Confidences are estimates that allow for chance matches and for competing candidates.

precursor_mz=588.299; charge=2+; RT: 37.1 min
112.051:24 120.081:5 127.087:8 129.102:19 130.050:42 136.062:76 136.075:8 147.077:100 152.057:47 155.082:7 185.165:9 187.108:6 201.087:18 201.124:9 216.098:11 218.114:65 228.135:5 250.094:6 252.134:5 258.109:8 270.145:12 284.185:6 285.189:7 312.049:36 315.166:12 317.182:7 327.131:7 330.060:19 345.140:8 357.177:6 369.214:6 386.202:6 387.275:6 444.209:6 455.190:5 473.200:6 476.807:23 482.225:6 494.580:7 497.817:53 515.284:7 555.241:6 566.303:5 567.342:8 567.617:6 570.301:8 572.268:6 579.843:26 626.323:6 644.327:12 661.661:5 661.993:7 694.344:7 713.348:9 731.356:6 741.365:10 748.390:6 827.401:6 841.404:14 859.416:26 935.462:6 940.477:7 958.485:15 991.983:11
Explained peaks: {"147.077": "y1 +Q", "218.114": "y2 +A", "317.182": "y3 +V", "201.124": "b2 +LS", "515.284": "b5 +SVQ", "644.327": "b6 +E", "731.356": "b7 +S", "859.416": "b8 +Q", "958.485": "b9 +V", "130.050": "y1-NH3", "201.087": "y2-NH3", "270.145": "b3-H2O", "369.214": "b4-H2O", "713.348": "b7-H2O", "841.404": "b8-H2O", "940.477": "b9-H2O", "315.166": "internal-SVQ", "327.131": "internal-QES-H2O", "345.140": "internal-QES", "357.177": "internal-VQE", "386.202": "internal-SQVA", "444.209": "internal-SVQE", "473.200": "internal-QESQ"}
Sequence: LSSVQESQVAQ (confidence 0.99)
Modified residues: none
Monoisotopic mass: 1174.5830 Da
Intensity explained: 43%
Cleavages seen: 7 of 10
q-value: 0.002
Protein: Apolipoprotein C-III (APOC3, P02656)
Protein positions: 47-57
Observed mass: 1174.583 Da

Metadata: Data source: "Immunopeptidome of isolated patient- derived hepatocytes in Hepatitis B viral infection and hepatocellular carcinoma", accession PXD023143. Taxon: Homo sapiens. Recorded for this sample: extract: HLA-I bound peptides (immunoprecipitation). The spectra come from peptides that were not subjected to protease digestion. How were the spectra acquired? On Orbitrap Fusion Lumos, using HCD.